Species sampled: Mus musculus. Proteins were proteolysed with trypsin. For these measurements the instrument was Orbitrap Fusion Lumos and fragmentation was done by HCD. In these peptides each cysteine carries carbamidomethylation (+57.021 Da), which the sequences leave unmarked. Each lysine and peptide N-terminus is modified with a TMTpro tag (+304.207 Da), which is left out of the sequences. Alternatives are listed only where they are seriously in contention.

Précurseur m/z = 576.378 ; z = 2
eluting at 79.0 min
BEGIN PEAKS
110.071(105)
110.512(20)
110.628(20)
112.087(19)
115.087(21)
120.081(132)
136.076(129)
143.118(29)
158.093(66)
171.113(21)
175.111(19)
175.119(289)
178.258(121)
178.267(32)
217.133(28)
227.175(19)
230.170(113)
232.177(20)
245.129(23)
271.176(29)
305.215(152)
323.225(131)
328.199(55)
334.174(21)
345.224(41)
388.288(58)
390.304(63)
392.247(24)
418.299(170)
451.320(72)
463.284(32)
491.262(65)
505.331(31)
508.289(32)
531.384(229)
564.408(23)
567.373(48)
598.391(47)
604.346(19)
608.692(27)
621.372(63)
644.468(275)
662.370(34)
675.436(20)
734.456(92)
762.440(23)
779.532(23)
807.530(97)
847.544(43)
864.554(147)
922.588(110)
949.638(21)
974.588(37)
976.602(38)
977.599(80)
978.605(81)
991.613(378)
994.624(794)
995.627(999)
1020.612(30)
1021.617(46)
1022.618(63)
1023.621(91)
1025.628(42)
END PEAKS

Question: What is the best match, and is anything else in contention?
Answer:
  LLLYGLR (confidence 0.99)

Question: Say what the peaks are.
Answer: 175.119 y1; 345.224 y3; 508.289 y4; 621.372 y5; 734.456 y6; 418.299 b1; 531.384 b2; 644.468 b3; 807.530 b4; 864.554 b5; 158.093 y1-NH3; 271.176 y2-NH3; 328.199 y3-NH3; 491.262 y4-NH3; 604.346 y5-NH3; 390.304 a1; 779.532 a4; 567.373 parent-H2O^2; 334.174 internal-LYG; 112.087 imm. R-NH3; 136.076 imm. Y; 305.215 intact tag